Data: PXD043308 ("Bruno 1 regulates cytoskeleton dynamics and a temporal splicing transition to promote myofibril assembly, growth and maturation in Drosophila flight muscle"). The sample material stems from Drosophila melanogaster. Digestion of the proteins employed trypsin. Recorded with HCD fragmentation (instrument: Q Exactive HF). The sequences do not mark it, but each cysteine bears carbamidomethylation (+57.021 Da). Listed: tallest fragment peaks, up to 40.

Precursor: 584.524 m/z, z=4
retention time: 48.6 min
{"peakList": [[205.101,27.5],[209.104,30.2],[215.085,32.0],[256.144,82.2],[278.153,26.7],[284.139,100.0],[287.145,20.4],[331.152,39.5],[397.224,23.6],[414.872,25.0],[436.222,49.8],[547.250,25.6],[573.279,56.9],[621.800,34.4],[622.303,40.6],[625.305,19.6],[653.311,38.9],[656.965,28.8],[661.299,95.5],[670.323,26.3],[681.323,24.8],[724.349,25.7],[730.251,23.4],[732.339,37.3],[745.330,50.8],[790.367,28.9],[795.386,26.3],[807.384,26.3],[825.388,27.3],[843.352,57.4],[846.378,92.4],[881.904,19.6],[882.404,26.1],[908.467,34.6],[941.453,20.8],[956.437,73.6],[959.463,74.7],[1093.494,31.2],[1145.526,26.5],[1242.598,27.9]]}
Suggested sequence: MTAHECLLHPWLTGDHSAMK [very strong, 99%]
Formula: C101H155N29O29S3
Calculated monoisotopic mass: 2334.0708 Da
Source protein: Bent, isoform F (bt, D1YSG0)
Position in protein: 8233-8252
Species: Drosophila melanogaster
Residues whose order the peaks leave open: M1-L7, P10-W11, G14-D15, S17-A18, M19-K20
Fragment ions: 278.15 = y(2); 436.22 = y(4); 573.28 = y(5); 287.15 = y(5)^2+; 745.33 = y(7); 846.38 = y(8); 959.46 = y(9); 1242.60 = y(11); 621.80 = y(11)^2+; 414.87 = y(11)^3+; 843.35 = b(7); 956.44 = b(8); 1093.49 = b(9); 547.25 = b(9)^2+; 881.90 = b(15)^2+; 941.45 = y(9)-18; 681.32 = y(12)-18^2+; 215.09 = b(2)-18; 205.10 = a(2); 209.10 = int AH; 256.14 = int PW-28; 284.14 = int PW; 397.22 = int PWL; 670.32 = int PWLTGD; 622.30 = y(11)^2+ isotope; 882.40 = b(15)^2+ isotope